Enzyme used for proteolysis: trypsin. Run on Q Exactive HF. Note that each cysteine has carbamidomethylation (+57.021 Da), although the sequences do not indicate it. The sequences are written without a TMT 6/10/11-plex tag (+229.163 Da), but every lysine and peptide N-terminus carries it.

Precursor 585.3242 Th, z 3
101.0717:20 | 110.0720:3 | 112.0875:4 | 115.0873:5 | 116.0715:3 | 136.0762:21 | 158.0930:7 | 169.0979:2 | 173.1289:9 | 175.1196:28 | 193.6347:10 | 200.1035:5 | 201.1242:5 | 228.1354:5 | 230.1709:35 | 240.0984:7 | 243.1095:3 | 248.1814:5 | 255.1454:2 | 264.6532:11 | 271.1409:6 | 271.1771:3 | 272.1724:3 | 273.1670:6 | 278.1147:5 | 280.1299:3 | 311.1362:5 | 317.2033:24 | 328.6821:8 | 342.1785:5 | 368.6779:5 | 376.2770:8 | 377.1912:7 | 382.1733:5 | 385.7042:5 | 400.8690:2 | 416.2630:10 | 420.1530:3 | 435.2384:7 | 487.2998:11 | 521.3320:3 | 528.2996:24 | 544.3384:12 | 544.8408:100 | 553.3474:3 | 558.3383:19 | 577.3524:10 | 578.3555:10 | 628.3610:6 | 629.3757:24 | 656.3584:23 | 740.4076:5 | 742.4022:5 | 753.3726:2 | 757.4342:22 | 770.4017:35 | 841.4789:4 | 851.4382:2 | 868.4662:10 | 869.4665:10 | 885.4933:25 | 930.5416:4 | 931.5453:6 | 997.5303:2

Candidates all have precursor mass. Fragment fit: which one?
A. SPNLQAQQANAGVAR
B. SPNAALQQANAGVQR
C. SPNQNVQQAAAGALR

Choose C, SPNQNVQQAAAGALR.

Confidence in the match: very strong
Fragment ions:
- 175.1196: y1
- 416.2630: y4
- 487.2998: y5
- 558.3383: y6
- 629.3757: y7
- 757.4342: y8
- 885.4933: y9
- 317.2033: b1
- 528.2996: b3
- 656.3584: b4
- 770.4017: b5
- 869.4665: b6
- 997.5303: b7
- 158.0930: y1-NH3
- 271.1771: y2-NH3
- 740.4076: y8-NH3
- 868.4662: y9-NH3
- 753.3726: b5-NH3
- 628.3610: a4
- 742.4022: a5
- 841.4789: a6
- 200.1035: QA internal
- 228.1354: VQ internal
- 243.1095: NQ internal
- 271.1409: QAA internal
- 342.1785: QNV internal
- 101.0717: Q immonium
- 112.0875: R-NH3 immonium
- 230.1709: cleaved tag